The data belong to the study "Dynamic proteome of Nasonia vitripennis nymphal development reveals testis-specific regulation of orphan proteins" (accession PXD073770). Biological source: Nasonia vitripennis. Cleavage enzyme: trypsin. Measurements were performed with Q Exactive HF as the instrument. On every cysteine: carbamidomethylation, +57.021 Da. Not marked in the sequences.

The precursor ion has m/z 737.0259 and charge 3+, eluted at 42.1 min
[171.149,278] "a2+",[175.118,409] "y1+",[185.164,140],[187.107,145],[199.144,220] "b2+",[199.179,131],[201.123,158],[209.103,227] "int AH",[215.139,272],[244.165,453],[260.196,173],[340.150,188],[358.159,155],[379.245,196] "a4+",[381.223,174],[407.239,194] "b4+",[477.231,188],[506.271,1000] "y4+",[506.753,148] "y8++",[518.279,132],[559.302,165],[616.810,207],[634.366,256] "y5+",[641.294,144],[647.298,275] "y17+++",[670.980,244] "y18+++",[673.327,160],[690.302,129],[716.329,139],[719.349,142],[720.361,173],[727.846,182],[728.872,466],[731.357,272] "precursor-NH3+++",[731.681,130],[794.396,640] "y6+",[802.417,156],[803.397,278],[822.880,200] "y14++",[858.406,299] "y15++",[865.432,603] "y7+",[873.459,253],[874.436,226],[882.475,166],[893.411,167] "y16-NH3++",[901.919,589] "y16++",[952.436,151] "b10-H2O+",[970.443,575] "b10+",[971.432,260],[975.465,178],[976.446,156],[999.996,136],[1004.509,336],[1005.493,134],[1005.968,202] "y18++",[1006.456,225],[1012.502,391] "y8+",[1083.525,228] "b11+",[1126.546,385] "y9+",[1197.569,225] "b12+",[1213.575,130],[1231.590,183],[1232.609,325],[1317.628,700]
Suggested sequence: VVAHSACTSGLNFACKPSFR
P(correct): 0.99
Alternatives: none
Formula: C95H149N29O28S2; Protein match: Diacylglycerol kinase (A0A7M7H7D2); Position in protein: 506-525; Species: Nasonia vitripennis; Measured neutral mass: 2208.056 Da
Probable second peptide in the scan: EIDIMNQLHHPK (2+), giving y2+ at 244.165; b3+ at 358.159; y3+ at 381.223; y4+ at 518.279; b6+ at 716.329; y8+ at 1004.509; b10+ at 1231.590